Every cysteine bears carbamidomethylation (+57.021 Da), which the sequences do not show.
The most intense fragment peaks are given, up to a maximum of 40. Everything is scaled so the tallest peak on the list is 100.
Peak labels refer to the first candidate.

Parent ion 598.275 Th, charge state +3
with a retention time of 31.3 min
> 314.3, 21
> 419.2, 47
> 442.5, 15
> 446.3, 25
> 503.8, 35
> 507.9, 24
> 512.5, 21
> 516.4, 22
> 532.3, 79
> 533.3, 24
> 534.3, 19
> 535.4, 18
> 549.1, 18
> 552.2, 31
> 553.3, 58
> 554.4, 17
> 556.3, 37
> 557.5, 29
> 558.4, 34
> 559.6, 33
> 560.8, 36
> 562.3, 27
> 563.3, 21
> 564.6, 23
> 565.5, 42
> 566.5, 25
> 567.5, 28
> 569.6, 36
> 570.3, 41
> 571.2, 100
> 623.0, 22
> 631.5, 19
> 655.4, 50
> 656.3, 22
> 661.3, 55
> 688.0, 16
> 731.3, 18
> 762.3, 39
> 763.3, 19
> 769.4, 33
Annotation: y3 419.2 | y4 532.3 | y5 661.3 | y6 762.3 | y9++ 569.6 | b5 556.3 | b6 655.4 | b7 769.4 | b9++ 516.4 | b11++ 631.5 | b12++ 688.0 | y14+++ or y9-H2O++ 560.8 | y4 13C 533.3 | b6 13C 656.3 | y6 13C 763.3
First choice: LRGNDVNDM(ox)TEIEDR, very high
PTMs: oxidation on M9; Chemical formula: C70H117N23O30S; Monoisotopic mass: 1791.8057 Da; Matched intensity: 42%

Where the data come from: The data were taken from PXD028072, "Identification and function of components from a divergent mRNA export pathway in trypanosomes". Sample from Trypanosoma cruzi Dm28c. Sample details: strain: Dm28c; genotype: wild type. Digestion of the proteins employed trypsin. Data acquired on LTQ Orbitrap XL ETD. MS2 resolution: low (0.5 m/z tolerance).